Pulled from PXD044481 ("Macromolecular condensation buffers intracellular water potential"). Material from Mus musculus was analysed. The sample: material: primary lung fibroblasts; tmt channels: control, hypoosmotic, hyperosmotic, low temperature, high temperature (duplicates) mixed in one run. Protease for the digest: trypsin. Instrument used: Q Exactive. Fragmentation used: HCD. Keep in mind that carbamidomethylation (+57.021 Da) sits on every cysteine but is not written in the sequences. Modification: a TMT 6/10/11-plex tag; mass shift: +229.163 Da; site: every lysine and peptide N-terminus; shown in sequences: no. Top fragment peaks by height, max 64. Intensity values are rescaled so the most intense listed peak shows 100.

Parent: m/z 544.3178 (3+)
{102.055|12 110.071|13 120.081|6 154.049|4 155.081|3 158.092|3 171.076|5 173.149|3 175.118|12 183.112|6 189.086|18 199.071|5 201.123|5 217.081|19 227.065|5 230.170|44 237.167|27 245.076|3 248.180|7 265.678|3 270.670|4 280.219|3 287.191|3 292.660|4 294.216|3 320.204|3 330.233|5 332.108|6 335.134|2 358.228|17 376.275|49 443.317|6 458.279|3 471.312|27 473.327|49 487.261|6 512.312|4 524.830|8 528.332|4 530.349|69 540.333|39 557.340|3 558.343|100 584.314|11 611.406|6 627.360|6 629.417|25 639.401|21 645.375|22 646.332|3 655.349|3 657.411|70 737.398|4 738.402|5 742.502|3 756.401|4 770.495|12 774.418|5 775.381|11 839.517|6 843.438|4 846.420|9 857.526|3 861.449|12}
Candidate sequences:
1) GALSVISEDGPK, near certain, 99%
Modified residues: only the fixed ones; Molecular formula: C66[13C]8H125N15[15N]2O23; Calculated mass: 1629.9343 Da; Error: -1.7 ppm; Share of listed intensity explained: 83%; Bond coverage: 11 of 11; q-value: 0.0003; Protein match: FHF complex subunit HOOK interacting protein 2A (Fhip2a, Q8CDM8); Protein positions: 184-195; Taxon: Mus musculus; Observed mass: 1629.932 Da; Order taken from the database: none
What each peak is:
E immonium: 102.055
GP internal: 155.081
LS-H2O internal: 183.112
SE-CO internal: 189.086
SE-H2O internal: 199.071
LS internal: 201.123
SE internal: 217.081
ED-H2O internal: 227.065
tag ion: 230.170
y(2)^2: 237.167
ED internal: 245.076
y(3)^2: 265.678
b(1): 287.191
a(2): 330.233
SED internal: 332.108
b(2): 358.228
y(1): 376.275
a(3): 443.317
b(3): 471.312
y(2): 473.327
y(3): 530.349
b(4)-H2O: 540.333
b(4): 558.343
y(4)-H2O: 627.360
a(5): 629.417
b(5)-H2O: 639.401
y(4): 645.375
b(5): 657.411
a(6): 742.502
y(5)-H2O: 756.401
b(6): 770.495
y(5): 774.418
b(7)-H2O: 839.517
y(6)-H2O: 843.438
b(7): 857.526
y(6): 861.449